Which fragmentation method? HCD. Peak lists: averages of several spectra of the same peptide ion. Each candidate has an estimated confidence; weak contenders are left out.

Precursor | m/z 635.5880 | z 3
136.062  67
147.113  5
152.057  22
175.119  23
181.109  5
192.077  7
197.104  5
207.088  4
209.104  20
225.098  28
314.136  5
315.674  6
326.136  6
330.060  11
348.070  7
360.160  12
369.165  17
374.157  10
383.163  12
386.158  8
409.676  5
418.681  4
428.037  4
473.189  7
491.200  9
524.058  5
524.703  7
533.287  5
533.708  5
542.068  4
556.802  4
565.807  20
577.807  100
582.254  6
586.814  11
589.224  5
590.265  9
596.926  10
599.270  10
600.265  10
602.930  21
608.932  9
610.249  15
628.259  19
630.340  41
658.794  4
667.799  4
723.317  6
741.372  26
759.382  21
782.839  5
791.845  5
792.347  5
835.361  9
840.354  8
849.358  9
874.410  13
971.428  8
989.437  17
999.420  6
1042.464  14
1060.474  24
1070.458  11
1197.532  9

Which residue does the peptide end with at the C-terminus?
It is arginine (R).

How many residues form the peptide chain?
15 amino acid residues.

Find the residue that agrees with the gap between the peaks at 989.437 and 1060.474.
Between the peaks lies a gap of 71.037, matching alanine (A), for which the residue mass is 71.037.

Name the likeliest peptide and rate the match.
HSHEHH(ph)ADDEPC(cam)VVR (confidence 0.99)

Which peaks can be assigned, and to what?
630.340 (y5), 225.098 (b2), 741.372 (y6-H2O), 1060.474 (y9), 175.119 (y1), 759.382 (y6), 602.930 (precursor-H3PO4^3+), 628.259 (b5), 989.437 (y8), 610.249 (b5-H2O), 1042.464 (y9-H2O), 874.410 (y7), 600.265 (a5), 491.200 (b4), 971.428 (y8-H2O), 473.189 (b4-H2O), 315.674 (y5^2+), 197.104 (a2), 533.287 (y4), 207.088 (b2-H2O)